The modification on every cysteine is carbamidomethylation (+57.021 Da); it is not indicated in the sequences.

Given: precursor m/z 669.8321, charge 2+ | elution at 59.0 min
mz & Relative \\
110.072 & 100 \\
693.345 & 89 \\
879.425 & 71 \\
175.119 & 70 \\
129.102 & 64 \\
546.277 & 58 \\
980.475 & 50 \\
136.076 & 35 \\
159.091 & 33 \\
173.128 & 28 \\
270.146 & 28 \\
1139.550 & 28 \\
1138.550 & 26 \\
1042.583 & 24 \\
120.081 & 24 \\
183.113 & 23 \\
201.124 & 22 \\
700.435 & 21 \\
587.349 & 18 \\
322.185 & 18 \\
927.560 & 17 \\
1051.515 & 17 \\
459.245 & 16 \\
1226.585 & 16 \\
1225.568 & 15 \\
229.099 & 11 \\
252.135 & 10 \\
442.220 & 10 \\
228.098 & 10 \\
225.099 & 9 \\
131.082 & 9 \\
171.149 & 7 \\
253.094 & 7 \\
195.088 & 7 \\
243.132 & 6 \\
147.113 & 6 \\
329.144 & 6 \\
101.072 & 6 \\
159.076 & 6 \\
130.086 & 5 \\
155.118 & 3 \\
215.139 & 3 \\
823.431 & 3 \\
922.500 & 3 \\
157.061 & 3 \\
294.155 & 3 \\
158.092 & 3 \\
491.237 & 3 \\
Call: LSSATWFSHFR
How sure: confident
Alternatives: none
Theoretical neutral mass: 1337.6517 Da; Neutral mass: 1337.650 Da; Order not shown by the fragments: none
Assigned peaks: 175.119 is y1 | 322.185 is y2 | 459.245 is y3 | 546.277 is y4 | 693.345 is y5 | 879.425 is y6 | 980.475 is y7 | 1051.515 is y8 | 1138.550 is y9 | 1225.568 is y10 | 201.124 is b2 | 158.092 is y1-NH3 | 442.220 is y3-NH3 | 183.113 is b2-H2O | 270.146 is b3-H2O | 173.128 is a2 | 131.082 is SA-CO internal | 159.076 is SA internal | 225.099 is SH internal | 110.072 is imm(H) | 120.081 is imm(F) | 159.091 is imm(W) | 1139.550 is y9 M+1
Looks chimeric with: VGHDNLIGEIIR, charge 2, m/z 668.37; its peaks: 294.155 is b3 | 587.349 is y5 | 700.435 is y6 | 927.560 is y8 | 1042.583 is y9

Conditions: Sample from Arabidopsis thaliana. Experimental condition: strain: Col-0; material: roots; treatment: naphthyl acetic acid; dose: 5 µM; time: 3 days after treatment (17 days growth); medium: 0.3x Murashige and Skoog, 1% sucrose, liquid; extract: anti-GFP co-immunoprecipitation of crosslinked microsomes. Proteolysis: trypsin. Data were collected on Q Exactive.